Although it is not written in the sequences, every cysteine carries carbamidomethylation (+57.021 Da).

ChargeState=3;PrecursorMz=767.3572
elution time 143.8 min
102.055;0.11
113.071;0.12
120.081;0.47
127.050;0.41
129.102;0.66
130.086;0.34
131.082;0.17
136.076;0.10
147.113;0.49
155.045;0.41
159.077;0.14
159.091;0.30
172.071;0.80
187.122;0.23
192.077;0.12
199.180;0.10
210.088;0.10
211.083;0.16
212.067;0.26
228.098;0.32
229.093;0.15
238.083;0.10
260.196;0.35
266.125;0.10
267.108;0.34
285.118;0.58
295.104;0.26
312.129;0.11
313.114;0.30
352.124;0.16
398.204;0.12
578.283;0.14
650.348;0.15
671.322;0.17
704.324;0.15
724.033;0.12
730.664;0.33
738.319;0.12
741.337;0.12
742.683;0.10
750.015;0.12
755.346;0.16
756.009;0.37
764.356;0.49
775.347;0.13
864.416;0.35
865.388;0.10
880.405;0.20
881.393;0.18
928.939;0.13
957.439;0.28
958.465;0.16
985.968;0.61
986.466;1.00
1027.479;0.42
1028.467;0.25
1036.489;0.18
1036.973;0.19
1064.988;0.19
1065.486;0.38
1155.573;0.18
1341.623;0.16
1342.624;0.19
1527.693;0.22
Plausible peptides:
* GNGTGGESIWGEKFDDENFIK	firm, 99%
Modified residues: none; Monoisotopic mass: 2299.0393 Da; Share of listed intensity explained: 66%; Bonds covered: 14 of 20; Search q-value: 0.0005; Precursor neutral mass: 2299.050 Da; Order not fixed by the main ion series: G1-N2, S8-I9, G11-E12, E17-F19
Labelled peaks: 102.06: imm. E, 120.08: imm. F, 129.10: y1-H2O, 130.09: y1-NH3, 131.08: internal GT-CO, 147.11: y1, 155.05: b2-NH3, 159.08: internal GT, 159.09: imm. W, 172.07: b2, 211.08: b3-H2O, 212.07: b3-NH3, 229.09: b3, 260.20: y2, 312.13: b4-H2O, 313.11: b4-NH3, 578.28: y9++, 650.35: y5, 671.32: y11++, 755.35: b9-H2O, 764.36: y12++, 864.42: y14++, 880.41: y7, 928.94: y15++, 957.44: y16++, 985.97: y17++, 986.47: y17++ isotope, 1027.48: y8, 1036.49: y18++, 1064.99: y19++, 1065.49: y19++ isotope, 1155.57: y9, 1341.62: y11, 1342.62: y11 isotope, 1527.69: y12

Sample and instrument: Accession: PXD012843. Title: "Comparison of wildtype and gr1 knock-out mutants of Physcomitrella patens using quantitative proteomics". Sample source (organism): Physcomitrium patens. The study asks how loss of the plastid/mitochondrial glutathione reductase GR1 affects the moss proteome and redox balance. Wild-type background (redox sensor line) and gr1 knockout protonema were metabolically labelled with 15N and mixed, under low light or after 1 h of high light, with one label swap per light condition. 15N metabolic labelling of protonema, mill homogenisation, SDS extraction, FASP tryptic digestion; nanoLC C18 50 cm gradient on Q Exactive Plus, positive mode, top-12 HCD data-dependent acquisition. Sample details: material: protonema; treatment: high light; time: 1 h; mixed genotypes: wild type background (plastid roGFP2 sensor line) and gr1 knockout. Protease: trypsin. Fragmentation type: HCD.